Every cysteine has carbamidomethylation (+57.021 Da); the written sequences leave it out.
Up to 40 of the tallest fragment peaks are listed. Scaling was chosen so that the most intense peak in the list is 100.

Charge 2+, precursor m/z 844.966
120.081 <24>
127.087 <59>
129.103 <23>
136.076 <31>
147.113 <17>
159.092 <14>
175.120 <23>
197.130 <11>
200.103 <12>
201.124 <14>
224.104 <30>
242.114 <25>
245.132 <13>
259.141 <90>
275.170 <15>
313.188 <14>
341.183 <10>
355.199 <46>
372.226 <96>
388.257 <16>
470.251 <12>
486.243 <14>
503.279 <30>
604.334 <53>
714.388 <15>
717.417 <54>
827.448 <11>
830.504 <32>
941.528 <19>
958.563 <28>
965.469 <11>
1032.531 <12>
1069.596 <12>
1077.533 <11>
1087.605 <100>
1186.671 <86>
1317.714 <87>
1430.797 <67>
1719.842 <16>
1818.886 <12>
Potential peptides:
1. SK(carb)LMVEQILTDLQK [90%]
PTMs: carbamylation on K2 | Elemental formula: C73H129N19O24S | Calculated monoisotopic mass: 1687.9179 Da | Intensity explained: 66% | Stretches of unproven order: S1-K2, M4-V5
Fragment matches:
y1-H2O 129.10
y1 147.11
b2-NH3 242.11
LM internal 245.13
b2 259.14
y2 275.17
b3-NH3 355.20
b3 372.23
y3 388.26
b4-NH3 486.24
y4 503.28
y5 604.33
y6 717.42
y7 830.50
y8-NH3 941.53
y8 958.56
y9-H2O 1069.60
y9 1087.61
y11 1317.71
y12 1430.80

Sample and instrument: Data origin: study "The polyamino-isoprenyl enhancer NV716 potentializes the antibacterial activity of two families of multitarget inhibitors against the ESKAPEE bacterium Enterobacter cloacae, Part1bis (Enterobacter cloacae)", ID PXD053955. Origin (species): Enterobacter cloacae. Sample conditions: strain: ATCC 23355; material: cell lysate; extract: streptavidin enrichment of click-labelled proteins. Proteolysis: trypsin. MS used: Q Exactive Plus. Fragment m/z values are singly charged equivalents where a charge could be assigned, and as recorded otherwise.